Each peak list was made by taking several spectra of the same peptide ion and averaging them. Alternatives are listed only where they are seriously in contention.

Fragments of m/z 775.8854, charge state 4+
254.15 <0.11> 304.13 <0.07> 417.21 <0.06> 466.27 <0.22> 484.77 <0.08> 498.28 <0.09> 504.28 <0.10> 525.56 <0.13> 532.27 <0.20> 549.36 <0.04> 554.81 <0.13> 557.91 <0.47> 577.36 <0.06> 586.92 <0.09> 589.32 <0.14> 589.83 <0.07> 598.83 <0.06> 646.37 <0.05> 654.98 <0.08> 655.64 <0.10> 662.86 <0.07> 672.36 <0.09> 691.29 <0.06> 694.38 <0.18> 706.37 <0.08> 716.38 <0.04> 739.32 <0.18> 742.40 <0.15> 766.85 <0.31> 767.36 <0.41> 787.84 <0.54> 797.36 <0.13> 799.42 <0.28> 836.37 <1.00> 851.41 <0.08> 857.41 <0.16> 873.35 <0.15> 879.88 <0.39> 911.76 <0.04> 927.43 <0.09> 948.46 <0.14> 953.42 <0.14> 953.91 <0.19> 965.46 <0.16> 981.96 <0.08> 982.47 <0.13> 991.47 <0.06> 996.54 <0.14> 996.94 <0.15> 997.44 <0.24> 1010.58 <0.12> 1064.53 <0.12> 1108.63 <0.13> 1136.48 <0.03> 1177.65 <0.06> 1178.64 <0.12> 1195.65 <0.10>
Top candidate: APTVYPIGPVISFSPPPTN(+0.98)TEHPHEC(+57.02)VR, probability 0.90
PTMs: deamidation on N19 and carbamidomethylation on C26
Formula: C140H210N36O42S
Calculated mass: 3099.5124 Da
Intensity explained: 54%
Residues whose order the peaks leave open: A1-Y5, P6-I7, P9-I11, P17-H22, P23-R28
Peak identities: int. GPV (254.15), a5 (504.28), y13^3+ (525.56), b5 (532.27), y14^3+ (557.91), int. PIGPVI (577.36), y15^3+ (586.92), y12^2+ (739.32), b7 (742.40), y13^2+ (787.84), y6 (797.36), b8 (799.42), y14^2+ (836.37), y15^2+ (879.88), y16^2+ (953.42), y16^2+ isotope (953.91), y17^2+ (996.94), y17^2+ isotope (997.44), b11 (1108.63), b12-H2O (1177.65), b12 (1195.65)

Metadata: Material from Zea mays was analysed. Precursor fragmentation: CID.